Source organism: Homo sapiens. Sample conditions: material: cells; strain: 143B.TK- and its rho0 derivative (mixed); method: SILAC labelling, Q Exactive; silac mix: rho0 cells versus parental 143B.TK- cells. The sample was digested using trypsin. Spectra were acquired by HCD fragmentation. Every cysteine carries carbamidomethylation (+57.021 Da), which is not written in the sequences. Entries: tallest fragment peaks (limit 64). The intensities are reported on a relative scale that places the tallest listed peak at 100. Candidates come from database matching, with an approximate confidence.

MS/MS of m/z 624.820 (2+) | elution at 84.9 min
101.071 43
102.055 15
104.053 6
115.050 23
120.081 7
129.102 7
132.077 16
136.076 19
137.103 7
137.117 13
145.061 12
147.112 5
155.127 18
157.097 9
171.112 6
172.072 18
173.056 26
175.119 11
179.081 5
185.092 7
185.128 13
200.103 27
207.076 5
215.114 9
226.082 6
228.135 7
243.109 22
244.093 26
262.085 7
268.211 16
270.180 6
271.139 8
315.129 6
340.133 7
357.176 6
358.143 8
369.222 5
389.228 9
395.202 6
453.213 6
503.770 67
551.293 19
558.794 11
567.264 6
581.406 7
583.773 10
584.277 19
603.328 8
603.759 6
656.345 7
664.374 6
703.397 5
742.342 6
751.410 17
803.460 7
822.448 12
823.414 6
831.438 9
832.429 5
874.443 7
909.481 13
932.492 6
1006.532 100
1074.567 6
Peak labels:
175.119	y_1 +R
395.202	y_3 +GY
551.293	y_5 +GV
664.374	y_6 +L
751.410	y_7 +S
822.448	y_8 +A
909.481	y_9 +S
1006.532	y_10 +P
503.770	y_10++
115.050	b_1 +[Carbamyl]-A
243.109	b_2 +Q
558.794	y_11-H2O++
226.082	b_2-NH3
215.114	a_2
129.102	int(GV-CO)
157.097	int(GV)
171.112	int(LG)
185.092	int(PS)
270.180	int(LGV)
101.071	Q immonium
136.076	Y immonium
Best candidate: [Carbamyl]-AQPSASLGVGYR (prob. 99%)
Monoisotopic mass: 1247.6258 Da
Bonds covered: 9 of 11
Protein: RNA-binding protein 14 (RBM14, Q96PK6)
Protein positions: 251-262
Taxon: Homo sapiens
Order not shown by the fragments: G8-V9, G10-Y11